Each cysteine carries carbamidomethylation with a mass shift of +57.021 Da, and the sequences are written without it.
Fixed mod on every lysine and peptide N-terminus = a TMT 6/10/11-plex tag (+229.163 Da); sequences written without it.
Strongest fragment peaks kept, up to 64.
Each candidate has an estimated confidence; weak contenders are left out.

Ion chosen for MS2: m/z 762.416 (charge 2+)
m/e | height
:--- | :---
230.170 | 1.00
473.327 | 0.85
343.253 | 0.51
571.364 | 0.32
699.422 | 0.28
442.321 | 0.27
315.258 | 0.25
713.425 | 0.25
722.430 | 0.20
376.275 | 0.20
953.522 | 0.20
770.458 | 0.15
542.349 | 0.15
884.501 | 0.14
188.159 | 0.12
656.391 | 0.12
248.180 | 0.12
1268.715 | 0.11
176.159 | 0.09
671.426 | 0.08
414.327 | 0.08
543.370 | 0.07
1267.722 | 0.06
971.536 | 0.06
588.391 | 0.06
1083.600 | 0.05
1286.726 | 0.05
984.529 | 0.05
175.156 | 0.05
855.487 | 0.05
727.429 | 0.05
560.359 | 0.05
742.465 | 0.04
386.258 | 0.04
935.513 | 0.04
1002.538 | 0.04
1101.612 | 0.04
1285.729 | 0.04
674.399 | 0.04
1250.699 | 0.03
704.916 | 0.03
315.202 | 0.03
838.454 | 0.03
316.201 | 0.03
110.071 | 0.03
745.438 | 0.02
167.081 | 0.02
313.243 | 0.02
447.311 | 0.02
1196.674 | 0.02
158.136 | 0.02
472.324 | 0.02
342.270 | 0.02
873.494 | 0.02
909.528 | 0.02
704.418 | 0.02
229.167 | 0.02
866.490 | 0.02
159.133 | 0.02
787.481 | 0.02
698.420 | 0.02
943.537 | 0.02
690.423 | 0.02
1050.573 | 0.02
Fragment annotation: 376.28 (y1 +K); 473.33 (y2 +P); 343.25 (b1 +L); 442.32 (b2 +V); 571.36 (b3 +E); 699.42 (b4 +Q); 770.46 (b5 +A); 884.50 (b6 +N); 542.35 (y3-98); 656.39 (y4-98); 727.43 (y5-98); 855.49 (y6-98); 984.53 (y7-98); 1083.60 (y8-98); 866.49 (b6-18); 953.52 (b7-98); 1050.57 (b8-98); 315.26 (a1); 414.33 (a2); 543.37 (a3); 671.43 (a4); 742.47 (a5); 713.43 (parent-98(2+)); 230.17 (tag ion)
Possible sequences:
1) LVEQANS[Phospho]PK (99%)
Mods: phosphorylation on S7; Monoisotopic mass: 1522.8162 Da; Explained intensity: 75%; From protein: Pre-mRNA-splicing factor SLU7 (SLU7, O95391); Residues: 209-217; Neutral mass: 1522.817 Da; Residues the ladder does not order: none

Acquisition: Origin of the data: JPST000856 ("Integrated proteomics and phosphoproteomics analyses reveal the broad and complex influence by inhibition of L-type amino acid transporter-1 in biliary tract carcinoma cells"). Origin (species): Homo sapiens. The sample: strain: KKU-213; material: biliary tract cancer cells; extract: IMAC phosphopeptide enrichment. Cleavage enzyme: trypsin. The data come from Q Exactive.